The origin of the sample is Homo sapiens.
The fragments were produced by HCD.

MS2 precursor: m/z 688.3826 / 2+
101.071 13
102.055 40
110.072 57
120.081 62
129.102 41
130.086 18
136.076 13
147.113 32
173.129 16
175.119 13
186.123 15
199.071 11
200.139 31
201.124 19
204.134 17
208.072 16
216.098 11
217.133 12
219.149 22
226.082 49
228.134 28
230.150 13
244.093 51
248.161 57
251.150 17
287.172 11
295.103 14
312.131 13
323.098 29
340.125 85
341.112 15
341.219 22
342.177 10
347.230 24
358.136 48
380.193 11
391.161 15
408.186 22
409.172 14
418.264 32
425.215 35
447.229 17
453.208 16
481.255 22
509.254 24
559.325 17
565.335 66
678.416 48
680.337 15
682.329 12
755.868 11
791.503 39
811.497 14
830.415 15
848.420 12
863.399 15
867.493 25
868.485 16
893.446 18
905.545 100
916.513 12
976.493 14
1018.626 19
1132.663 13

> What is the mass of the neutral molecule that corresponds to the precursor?
Neutral mass = 2 × (m/z − 1.00728) = 1374.751 Da.

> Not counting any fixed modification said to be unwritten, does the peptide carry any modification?
Nope.

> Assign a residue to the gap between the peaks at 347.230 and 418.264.
They sit 71.034 apart, and that matches alanine (A) (residue mass 71.037).

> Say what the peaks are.
  102.055 a1
  120.081 F immonium
  129.102 y1-H2O
  130.086 y1-NH3
  147.113 y1
  173.129 VT-CO internal
  200.139 NI-CO internal
  201.124 VT internal
  216.098 a2
  226.082 b2-H2O
  228.134 NI internal
  230.150 y2-H2O
  244.093 b2
  248.161 y2
  340.125 b3-H2O
  341.112 b3-NH3
  341.219 INL internal
  342.177 NNI internal
  347.230 y3
  358.136 b3
  418.264 y4
  453.208 b4-H2O
  565.335 y5
  678.416 y6
  680.337 b6-H2O
  791.503 y7
  905.545 y8
  1018.626 y9
  1132.663 y10

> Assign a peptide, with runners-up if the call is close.
ENNINLIFAVTK
Certainty: 99%

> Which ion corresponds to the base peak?
You are looking at y8 at m/z 905.545, which corresponds to the last 8 residues (NLIFAVTK), charge 1+.

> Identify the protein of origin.
Integrin beta-5 (ITGB5, P18084), residues 328 to 339.

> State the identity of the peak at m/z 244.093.
The ion observed at m/z 244.093 is b2. It represents the first 2 residues (EN), charge 1+.